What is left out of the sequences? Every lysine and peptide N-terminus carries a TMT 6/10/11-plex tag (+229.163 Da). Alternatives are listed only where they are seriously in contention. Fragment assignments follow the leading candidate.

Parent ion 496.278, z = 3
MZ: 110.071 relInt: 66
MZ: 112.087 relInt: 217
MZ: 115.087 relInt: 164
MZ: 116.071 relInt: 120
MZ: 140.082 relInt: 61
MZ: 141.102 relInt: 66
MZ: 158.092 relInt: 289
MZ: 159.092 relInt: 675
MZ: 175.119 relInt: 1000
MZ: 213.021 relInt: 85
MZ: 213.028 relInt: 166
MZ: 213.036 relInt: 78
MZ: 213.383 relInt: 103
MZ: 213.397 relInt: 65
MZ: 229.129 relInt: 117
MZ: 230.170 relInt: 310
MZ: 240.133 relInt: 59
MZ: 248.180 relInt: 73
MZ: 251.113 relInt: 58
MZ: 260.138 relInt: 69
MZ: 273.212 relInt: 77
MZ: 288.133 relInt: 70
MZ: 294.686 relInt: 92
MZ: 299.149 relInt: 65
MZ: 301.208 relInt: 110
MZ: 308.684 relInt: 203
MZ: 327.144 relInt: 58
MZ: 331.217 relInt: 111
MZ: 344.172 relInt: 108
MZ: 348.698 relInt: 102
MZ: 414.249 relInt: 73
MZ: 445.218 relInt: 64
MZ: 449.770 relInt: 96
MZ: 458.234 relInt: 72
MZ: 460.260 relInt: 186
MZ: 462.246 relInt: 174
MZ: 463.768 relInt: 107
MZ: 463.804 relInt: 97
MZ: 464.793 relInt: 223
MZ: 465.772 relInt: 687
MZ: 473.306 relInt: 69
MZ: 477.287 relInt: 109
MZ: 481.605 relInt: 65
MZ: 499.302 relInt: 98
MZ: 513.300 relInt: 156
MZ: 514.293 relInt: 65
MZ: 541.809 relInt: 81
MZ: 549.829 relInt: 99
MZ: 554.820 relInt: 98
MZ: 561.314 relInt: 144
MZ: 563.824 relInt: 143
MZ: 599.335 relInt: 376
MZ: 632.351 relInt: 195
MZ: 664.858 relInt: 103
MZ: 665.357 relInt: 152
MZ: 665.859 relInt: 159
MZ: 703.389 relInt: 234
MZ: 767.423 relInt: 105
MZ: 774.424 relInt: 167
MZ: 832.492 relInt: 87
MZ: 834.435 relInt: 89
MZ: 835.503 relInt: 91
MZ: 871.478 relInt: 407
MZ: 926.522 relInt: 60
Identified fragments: [(112.087, "R-NH3 immonium"), (158.092, "y1-NH3"), (159.092, "W immonium"), (175.119, "y1"), (230.170, "intact tag"), (240.133, "PAA internal"), (260.138, "TW-CO internal"), (288.133, "TW internal"), (308.684, "b3(2+)"), (331.217, "b1"), (344.172, "y2-NH3"), (348.698, "b4-NH3(2+)"), (445.218, "y3-NH3"), (458.234, "AVTW internal"), (460.260, "b2"), (462.246, "y3"), (463.768, "b7(2+)"), (513.300, "b8(2+)"), (514.293, "y9(2+)"), (554.820, "b9-H2O(2+)"), (561.314, "y4"), (563.824, "b9(2+)"), (599.335, "b3-NH3"), (632.351, "y5"), (703.389, "y6"), (767.423, "b5-NH3"), (774.424, "y7"), (871.478, "y8"), (926.522, "b7")]
Top hit: TERPAAAVTWR
Estimated confidence: 99%
Monoisotopic mass: 1485.8255 Da | Bonds covered: 10 of 10 | From protein: Obscurin (OBSCN, A0A9L0SKN7) | Residues: 3176-3186 | Precursor neutral mass: 1485.812 Da | Order taken from the database: none

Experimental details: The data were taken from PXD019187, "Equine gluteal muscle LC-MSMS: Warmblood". Organism(s): Equus caballus. Sample details: strain: Warmblood; material: gluteus medius muscle; mixed groups: myofibrillar myopathy and control horses in one TMT10 set; extract: RIPA buffer protein extract, tryptic peptides. Digestion enzyme: trypsin. Instrument: Q Exactive HF.